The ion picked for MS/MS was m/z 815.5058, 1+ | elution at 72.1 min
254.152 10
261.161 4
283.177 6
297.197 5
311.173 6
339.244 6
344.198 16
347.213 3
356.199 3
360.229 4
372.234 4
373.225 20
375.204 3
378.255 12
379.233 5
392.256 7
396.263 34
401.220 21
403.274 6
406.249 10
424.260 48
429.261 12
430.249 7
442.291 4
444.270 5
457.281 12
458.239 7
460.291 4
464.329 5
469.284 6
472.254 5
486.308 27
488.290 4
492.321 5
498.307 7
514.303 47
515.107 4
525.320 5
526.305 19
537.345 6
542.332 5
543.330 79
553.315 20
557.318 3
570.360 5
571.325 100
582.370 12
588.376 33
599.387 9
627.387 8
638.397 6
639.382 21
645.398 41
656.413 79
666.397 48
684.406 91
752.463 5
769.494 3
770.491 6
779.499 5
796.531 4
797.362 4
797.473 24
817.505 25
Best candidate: GLGPVFLL - 0.99
Formula: C41H66N8O9
Mass error: +4.0 ppm
Bonds covered: 5 of 7
Organism: Homo sapiens
Neutral mass: 814.499 Da
Fragment ions: 254.152 internal-GPV, 344.198 internal-PVF, 360.229 internal-VFL, 392.256 y3, 396.263 a5, 401.220 internal-GPVF, 406.249 b5-H2O, 424.260 b5, 457.281 internal-PVFL, 543.330 a6, 553.315 b6-H2O, 571.325 b6, 588.376 y5, 645.398 y6, 656.413 a7, 666.397 b7-H2O, 684.406 b7

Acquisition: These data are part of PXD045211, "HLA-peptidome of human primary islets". The specimen is from Homo sapiens. Sample conditions: material: pancreatic islets; clinical group: non-diabetic donor; treatment: none (untreated); extract: HLA class I-bound peptides (W6/32 immunoprecipitation). The experiment did not involve protease digestion of the sample. Measured on timsTOF SCP.